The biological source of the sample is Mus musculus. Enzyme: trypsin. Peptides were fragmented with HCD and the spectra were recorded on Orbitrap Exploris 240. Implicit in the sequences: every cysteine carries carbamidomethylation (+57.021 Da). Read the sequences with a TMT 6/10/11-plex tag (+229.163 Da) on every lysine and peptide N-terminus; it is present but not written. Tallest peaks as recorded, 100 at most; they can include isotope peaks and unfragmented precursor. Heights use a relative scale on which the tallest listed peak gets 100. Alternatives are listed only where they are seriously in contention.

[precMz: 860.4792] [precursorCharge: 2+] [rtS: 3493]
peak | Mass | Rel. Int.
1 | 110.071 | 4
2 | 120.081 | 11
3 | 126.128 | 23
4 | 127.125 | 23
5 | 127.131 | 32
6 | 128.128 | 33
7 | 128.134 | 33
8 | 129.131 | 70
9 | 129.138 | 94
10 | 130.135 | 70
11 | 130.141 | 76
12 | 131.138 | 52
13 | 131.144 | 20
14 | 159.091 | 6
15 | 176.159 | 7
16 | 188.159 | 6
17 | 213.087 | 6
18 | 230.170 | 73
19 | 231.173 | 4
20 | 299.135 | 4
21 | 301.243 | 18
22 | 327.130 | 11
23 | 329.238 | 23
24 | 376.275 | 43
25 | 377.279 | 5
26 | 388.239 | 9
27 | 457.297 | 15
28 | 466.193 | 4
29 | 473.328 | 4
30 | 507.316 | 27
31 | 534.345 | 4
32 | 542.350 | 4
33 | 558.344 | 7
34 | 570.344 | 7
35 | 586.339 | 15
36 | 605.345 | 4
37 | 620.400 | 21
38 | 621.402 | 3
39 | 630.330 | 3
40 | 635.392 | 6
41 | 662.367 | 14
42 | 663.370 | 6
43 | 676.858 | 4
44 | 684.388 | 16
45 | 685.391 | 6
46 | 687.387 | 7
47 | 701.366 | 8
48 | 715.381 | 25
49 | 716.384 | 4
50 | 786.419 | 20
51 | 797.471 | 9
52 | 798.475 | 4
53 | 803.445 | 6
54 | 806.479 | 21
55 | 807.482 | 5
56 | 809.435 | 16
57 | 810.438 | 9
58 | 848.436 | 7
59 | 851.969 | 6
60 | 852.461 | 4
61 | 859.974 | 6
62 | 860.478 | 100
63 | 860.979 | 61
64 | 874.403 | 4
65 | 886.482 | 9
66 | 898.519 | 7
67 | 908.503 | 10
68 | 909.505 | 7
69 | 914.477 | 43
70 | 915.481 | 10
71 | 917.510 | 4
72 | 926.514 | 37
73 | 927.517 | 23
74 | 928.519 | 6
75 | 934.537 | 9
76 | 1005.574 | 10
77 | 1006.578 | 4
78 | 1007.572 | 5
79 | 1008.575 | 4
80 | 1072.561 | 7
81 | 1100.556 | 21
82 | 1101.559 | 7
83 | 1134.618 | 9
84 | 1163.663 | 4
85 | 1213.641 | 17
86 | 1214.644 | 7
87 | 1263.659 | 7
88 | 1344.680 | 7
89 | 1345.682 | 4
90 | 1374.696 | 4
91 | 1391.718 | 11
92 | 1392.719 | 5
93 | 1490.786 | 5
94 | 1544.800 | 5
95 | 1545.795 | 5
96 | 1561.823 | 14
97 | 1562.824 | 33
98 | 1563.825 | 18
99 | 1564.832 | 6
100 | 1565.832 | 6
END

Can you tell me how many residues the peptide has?
Number of residues: 10.

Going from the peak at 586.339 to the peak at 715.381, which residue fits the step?
Observed 129.042, residue mass 129.043, matched to glutamate (E).

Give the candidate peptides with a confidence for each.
{"VQEEAQWLMK": "99%"}

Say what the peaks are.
{"126.128": "reporter ion", "127.125": "reporter ion", "127.131": "reporter ion", "128.128": "reporter ion", "128.134": "reporter ion", "129.131": "reporter ion", "129.138": "reporter ion", "130.135": "reporter ion", "130.141": "reporter ion", "131.138": "reporter ion", "131.144": "reporter ion", "159.091": "imm(W)", "230.170": "tag ion", "231.173": "tag ion M+1", "301.243": "a1", "329.238": "b1", "376.275": "y1", "377.279": "y1 M+1", "457.297": "b2", "507.316": "y2", "558.344": "a3", "586.339": "b3", "620.400": "y3", "621.402": "y3 M+1", "687.387": "a4", "715.381": "b4", "716.384": "b4 M+1", "786.419": "b5", "806.479": "y4", "807.482": "y4 M+1", "851.969": "precursor-NH3++", "860.478": "precursor++", "860.979": "precursor++ M+1", "886.482": "a6", "914.477": "b6", "915.481": "b6 M+1", "917.510": "y5-NH3", "934.537": "y5", "1005.574": "y6", "1006.578": "y6 M+1", "1072.561": "a7", "1100.556": "b7", "1101.559": "b7 M+1", "1134.618": "y7", "1213.641": "b8", "1214.644": "b8 M+1", "1263.659": "y8", "1344.680": "b9", "1345.682": "b9 M+1", "1374.696": "y9-NH3", "1391.718": "y9", "1392.719": "y9 M+1"}

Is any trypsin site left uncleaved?
None were missed.